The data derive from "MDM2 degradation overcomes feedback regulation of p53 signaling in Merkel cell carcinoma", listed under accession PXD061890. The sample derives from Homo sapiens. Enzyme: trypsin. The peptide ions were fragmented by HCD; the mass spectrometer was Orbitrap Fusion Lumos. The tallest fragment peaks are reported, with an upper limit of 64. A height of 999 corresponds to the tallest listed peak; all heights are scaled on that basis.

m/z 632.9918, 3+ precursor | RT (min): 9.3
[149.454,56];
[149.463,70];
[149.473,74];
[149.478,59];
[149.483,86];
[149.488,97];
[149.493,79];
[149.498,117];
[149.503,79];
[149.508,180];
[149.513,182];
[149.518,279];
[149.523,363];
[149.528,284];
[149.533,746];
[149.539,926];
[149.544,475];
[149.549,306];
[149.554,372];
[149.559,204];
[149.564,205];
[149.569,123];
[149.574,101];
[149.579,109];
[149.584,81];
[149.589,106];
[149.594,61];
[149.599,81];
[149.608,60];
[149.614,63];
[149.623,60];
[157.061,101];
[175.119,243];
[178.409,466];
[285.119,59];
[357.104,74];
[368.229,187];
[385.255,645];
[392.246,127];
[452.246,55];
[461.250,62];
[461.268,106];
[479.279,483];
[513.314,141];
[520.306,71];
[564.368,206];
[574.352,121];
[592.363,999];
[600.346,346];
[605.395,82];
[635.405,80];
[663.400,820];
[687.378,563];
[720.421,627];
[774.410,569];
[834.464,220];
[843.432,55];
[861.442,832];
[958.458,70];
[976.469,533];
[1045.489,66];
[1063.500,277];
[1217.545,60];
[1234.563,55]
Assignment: (+304.21)-SSLAGNSDSSSSQPLR
How sure: secure
Modifications: a TMTpro tag on the N-terminus
Monoisotopic mass: 1895.9509 Da
Mass error: +1.4 ppm
Intensity explained: 54%
Bonds covered: 14 of 15
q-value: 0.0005
Measured neutral mass: 1895.954 Da
Cleavage: one end was not made by the enzyme
Stretches of unproven order: P14-L15
Annotation:
ion	m/z
y1	175.119
y3-NH3	368.229
y3	385.255
b1	392.246
b2-H2O	461.268
b2	479.279
y4	513.314
a3	564.368
b3-H2O	574.352
b3	592.363
y5	600.346
a4	635.405
b4	663.400
y6	687.378
b5	720.421
y7	774.410
b6	834.464
y8-H2O	843.432
y8	861.442
y9-H2O	958.458
y9	976.469
y10-H2O	1045.489
y10	1063.500
y12-NH3	1217.545
y12	1234.563